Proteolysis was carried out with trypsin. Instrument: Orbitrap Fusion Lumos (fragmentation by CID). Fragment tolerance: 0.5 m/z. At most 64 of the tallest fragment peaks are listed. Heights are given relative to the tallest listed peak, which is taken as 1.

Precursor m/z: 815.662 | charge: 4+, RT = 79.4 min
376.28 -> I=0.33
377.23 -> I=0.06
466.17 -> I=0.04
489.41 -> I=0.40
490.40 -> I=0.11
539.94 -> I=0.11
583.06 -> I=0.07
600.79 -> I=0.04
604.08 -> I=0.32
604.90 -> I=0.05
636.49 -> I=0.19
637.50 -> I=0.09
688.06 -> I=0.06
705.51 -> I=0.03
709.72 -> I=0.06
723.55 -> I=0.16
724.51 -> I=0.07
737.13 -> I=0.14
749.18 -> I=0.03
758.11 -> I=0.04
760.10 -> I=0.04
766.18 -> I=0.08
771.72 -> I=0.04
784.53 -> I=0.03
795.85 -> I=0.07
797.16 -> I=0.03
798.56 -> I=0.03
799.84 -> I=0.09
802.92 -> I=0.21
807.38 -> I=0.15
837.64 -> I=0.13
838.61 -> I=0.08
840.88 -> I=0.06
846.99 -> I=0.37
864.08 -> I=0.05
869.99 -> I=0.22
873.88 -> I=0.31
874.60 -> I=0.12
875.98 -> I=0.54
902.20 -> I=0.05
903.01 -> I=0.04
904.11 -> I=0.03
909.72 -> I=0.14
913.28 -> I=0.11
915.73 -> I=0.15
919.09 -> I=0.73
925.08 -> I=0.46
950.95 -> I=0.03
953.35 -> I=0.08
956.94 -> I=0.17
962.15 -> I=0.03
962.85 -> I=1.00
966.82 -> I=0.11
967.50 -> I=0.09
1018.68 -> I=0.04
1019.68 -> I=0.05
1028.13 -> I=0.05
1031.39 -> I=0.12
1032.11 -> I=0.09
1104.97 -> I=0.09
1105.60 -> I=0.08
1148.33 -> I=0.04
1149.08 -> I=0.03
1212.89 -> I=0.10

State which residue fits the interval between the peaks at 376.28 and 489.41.
Observed difference: 113.13. Matching residue: leucine or isoleucine (L/I). Residue mass: 113.08.

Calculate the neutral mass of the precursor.
The neutral mass is 3258.619 Da, from (m/z − 1.00728) × 4.

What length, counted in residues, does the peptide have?
Length: 25 residues.

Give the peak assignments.
376.28	y1+ +K[TMT6plex]
489.41	y2+ +I
636.49	y3+ +F
723.55	y4+ +S
837.64	y5+ +N
758.11	y11++
539.94	b8++
604.08	b9++ +Q
873.88	b14++
902.20	b15++ +G
966.82	b16++ +E
1031.39	b17++ +E
1104.97	b18++ +M[Oxidation]
737.13	b18+++
1148.33	b19++ +S
705.51	y4-H2O+
377.23	y1+ iso1
490.40	y2+ iso1
637.50	y3+ iso1
724.51	y4+ iso1
838.61	y5+ iso1

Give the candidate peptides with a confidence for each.
[TMT6plex]-HSTPHAAFQPNSQIGEEM[Oxidation]SQNSFIK[TMT6plex] 99%

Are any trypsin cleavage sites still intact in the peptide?
Zero missed sites.

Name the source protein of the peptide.
Apoptotic chromatin condensation inducer in the nucleus (ACIN1, Q9UKV3), residues 114 to 138.

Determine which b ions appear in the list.
b8, b9, b14, b15, b16, b17, b18 and b19.

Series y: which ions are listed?
y1, y2, y3, y4, y5 and y11.